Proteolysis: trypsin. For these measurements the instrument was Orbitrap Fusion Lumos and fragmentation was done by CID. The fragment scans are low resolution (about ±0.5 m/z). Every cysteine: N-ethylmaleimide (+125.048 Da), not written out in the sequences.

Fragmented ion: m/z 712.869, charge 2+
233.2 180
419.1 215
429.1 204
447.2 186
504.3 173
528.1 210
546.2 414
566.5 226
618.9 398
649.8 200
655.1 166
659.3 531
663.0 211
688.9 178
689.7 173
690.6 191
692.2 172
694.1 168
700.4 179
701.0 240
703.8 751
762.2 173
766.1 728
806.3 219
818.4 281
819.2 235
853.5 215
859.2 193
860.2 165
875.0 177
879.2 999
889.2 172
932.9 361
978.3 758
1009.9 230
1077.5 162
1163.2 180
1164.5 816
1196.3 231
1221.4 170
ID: PYSVVLFDEVEK
Certainty: 0.99
Modified residues: none | Monoisotopic mass: 1423.7235 Da | Matched intensity: 57% | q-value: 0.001
Fragment assignments: a4 at 419.1, b4-H2O at 429.1, b4 at 447.2, y4 at 504.3, b5-H2O at 528.1, b5 at 546.2, y5 at 618.9, b6 at 659.3, prec-H2O++ at 703.8, y6 at 766.1, b7 at 806.3, y7 at 879.2, y8 at 978.3, y9 at 1077.5, y10 at 1164.5